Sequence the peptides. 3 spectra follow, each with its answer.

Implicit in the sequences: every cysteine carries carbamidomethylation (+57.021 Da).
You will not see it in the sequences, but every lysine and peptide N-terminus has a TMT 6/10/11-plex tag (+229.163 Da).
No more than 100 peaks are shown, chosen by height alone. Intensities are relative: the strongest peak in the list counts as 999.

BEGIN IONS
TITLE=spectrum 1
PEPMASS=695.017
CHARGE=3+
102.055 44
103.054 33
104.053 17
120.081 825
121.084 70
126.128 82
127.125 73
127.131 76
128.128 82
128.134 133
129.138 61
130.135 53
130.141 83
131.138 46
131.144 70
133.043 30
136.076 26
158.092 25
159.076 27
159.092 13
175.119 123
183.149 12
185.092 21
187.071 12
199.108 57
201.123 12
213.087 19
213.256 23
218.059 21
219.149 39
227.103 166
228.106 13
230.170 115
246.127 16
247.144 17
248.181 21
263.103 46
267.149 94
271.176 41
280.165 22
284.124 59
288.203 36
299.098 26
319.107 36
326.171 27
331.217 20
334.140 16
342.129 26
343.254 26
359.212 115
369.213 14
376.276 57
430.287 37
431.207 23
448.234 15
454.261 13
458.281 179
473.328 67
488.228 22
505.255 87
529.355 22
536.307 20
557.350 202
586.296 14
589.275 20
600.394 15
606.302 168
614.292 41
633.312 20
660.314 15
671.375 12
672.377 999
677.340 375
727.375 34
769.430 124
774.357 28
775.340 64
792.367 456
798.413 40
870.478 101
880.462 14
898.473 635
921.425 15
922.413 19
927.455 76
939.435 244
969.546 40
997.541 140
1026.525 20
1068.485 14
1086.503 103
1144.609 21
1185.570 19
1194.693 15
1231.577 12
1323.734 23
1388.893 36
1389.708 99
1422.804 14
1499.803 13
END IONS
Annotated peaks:
- y1 +R, 175.12
- y2 +L, 288.20
- y3 +C, 448.23
- y4 +G, 505.26
- y5 +T, 606.30
- y6 +A, 677.34
- y7 +N(+0.98), 792.37
- y8 +F, 939.44
- y9 +F, 1086.50
- y10 +V, 1185.57
- b1 +E, 359.21
- b2 +V, 458.28
- b3 +V, 557.35
- b4 +D, 672.38
- b5 +P, 769.43
- b6 +E, 898.47
- b7 +V, 997.54
- b8 +F, 1144.61
- y1-NH3, 158.09
- y2-NH3, 271.18
- y3-NH3, 431.21
- y4-NH3, 488.23
- y5-NH3, 589.28
- y6-NH3, 660.31
- y7-H2O, 774.36
- y7-NH3, 775.34
- y8-H2O, 921.43
- y8-NH3, 922.41
- y9-H2O, 1068.49
- b6-H2O, 880.46
- a1, 331.22
- a2, 430.29
- a3, 529.36
- a6, 870.48
- a7, 969.55
- internal-TG, 159.08
- internal-DP-CO, 185.09
- internal-N(+0.98)A, 187.07
- internal-PE-CO, 199.11
- internal-DP, 213.09
- internal-GC, 218.06
- internal-VF-CO, 219.15
- internal-PE, 227.10
- internal-VF, 247.14
- internal-FN(+0.98), 263.10
- internal-TGC, 319.11
- internal-PEV, 326.17
- internal-FN(+0.98)A, 334.14
- internal-DPE, 342.13
- imm(E), 102.06
- imm(F), 120.08
- imm(C(cam)), 133.04
- intact tag, 230.17
- reporter, 126.13
- reporter, 127.13
- reporter, 127.13
- reporter, 128.13
- reporter, 128.13
- reporter, 129.14
- reporter, 130.14
- reporter, 130.14
- reporter, 131.14
- reporter, 131.14
- imm(F) M+1, 121.08
- internal-PE M+1, 228.11
Assignment: EVVDPEVFFN(+0.98)ATGCLR (confidence 99%)
Molecular formula: C90[13C]4H144N21[15N]O29S; Organism: Homo sapiens; Precursor neutral mass: 2082.029 Da; Stretches of unproven order: none

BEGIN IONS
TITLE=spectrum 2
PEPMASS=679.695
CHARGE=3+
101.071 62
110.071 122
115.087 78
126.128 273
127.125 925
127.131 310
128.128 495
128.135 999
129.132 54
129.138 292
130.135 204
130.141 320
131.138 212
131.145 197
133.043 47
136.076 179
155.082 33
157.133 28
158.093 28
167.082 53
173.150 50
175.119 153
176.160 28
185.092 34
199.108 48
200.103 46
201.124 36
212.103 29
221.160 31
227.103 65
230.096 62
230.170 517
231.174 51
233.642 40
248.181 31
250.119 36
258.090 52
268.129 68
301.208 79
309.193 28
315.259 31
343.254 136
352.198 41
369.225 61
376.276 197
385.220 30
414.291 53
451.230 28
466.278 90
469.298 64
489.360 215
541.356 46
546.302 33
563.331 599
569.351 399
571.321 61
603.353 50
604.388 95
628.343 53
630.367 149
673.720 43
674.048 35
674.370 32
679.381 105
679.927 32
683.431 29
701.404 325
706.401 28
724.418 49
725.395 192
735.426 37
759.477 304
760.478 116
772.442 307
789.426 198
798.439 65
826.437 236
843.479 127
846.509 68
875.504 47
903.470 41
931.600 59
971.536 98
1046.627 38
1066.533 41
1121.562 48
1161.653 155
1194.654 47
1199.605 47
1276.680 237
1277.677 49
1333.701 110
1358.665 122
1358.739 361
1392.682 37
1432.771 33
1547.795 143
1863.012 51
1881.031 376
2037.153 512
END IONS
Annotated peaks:
- y1 +R, 175.12
- y3 +PP, 369.23
- y4 +P, 466.28
- y4(2+), 233.64
- y5 +P, 563.33
- y7 +PE, 789.43
- y8 +N, 903.47
- y9 +Y, 1066.53
- b1 +A, 301.21
- b2 +I, 414.29
- b4 +SE, 630.37
- b5 +A, 701.40
- b6 +A, 772.44
- b7 +A, 843.48
- b8 +Q, 971.54
- y1-NH3, 158.09
- y3-NH3, 352.20
- y5-NH3, 546.30
- imm(Q), 101.07
- imm(Y), 136.08
- intact tag, 230.17
- reporter, 126.13
- reporter, 127.13
- reporter, 127.13
- reporter, 128.13
- reporter, 128.14
- reporter, 129.13
- reporter, 129.14
- reporter, 130.14
- reporter, 130.14
- reporter, 131.14
- reporter, 131.15
- intact tag M+1, 231.17
Assignment: AISEAAAQYNPEPPPPR (confidence 99%)
Molecular formula: C88[13C]4H142N23[15N]O28; Organism: Homo sapiens; Precursor neutral mass: 2036.063 Da; Cleavage: one end was not made by the enzyme; Stretches of unproven order: S3-E4, P11-E12

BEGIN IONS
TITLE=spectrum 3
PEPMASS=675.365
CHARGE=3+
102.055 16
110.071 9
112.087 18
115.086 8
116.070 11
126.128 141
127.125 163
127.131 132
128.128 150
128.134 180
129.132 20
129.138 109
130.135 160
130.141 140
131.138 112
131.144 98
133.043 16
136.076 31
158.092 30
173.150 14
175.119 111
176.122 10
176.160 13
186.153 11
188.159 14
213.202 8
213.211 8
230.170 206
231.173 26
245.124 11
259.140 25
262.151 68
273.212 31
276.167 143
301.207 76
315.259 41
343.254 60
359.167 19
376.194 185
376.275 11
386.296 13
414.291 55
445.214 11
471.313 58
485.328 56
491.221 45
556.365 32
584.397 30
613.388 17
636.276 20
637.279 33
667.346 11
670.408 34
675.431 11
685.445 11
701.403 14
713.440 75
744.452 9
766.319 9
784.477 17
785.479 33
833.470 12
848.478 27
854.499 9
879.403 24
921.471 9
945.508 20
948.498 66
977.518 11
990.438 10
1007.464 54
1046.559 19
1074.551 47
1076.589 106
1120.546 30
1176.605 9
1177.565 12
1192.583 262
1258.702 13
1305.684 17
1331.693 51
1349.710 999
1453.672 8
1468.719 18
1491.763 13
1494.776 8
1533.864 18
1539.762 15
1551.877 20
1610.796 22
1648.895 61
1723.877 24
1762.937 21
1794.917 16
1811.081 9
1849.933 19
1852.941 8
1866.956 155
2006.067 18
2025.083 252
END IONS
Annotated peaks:
- y1 +R, 175.12
- y2 +S, 262.15
- y3 +N, 376.19
- y4 +N(+0.98), 491.22
- y5 +K, 848.48
- y6 +E, 977.52
- y7 +V, 1076.59
- y11, 1468.72
- y12 +A, 1539.76
- y13 +A, 1610.80
- y14 +L, 1723.88
- b1 +A, 301.21
- b2 +L, 414.29
- b3 +A, 485.33
- b4 +A, 556.37
- b5 +G, 613.39
- b6 +G, 670.41
- b7 +Y, 833.47
- b8 +D, 948.50
- b10 +VE, 1176.61
- b11 +K, 1533.86
- b12 +N(+0.98), 1648.90
- b13 +N, 1762.94
- y1-NH3, 158.09
- y2-NH3, 245.12
- y3-NH3, 359.17
- a1, 273.21
- a2, 386.30
- internal-DVEK, 701.40
- imm(E), 102.06
- imm(R-NH3), 112.09
- imm(Y), 136.08
- intact tag, 230.17
- reporter, 126.13
- reporter, 127.13
- reporter, 127.13
- reporter, 128.13
- reporter, 128.13
- reporter, 129.13
- reporter, 129.14
- reporter, 130.14
- reporter, 130.14
- reporter, 131.14
- reporter, 131.14
- y1 M+1, 176.12
- intact tag M+1, 231.17
Assignment: ALAAGGYDVEKN(+0.98)NSR (confidence 99%)
Molecular formula: C81[13C]8H144N22[15N]2O29; Organism: Homo sapiens; Precursor neutral mass: 2023.073 Da; Stretches of unproven order: none

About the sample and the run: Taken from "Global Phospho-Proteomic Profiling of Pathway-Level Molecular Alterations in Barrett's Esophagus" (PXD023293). Sampled organism(s): Homo sapiens. Peptides were generated by digestion with trypsin. Mass spectrometer: Q Exactive HF-X. The software merged each recognised isotope cluster into one peak at charge 1.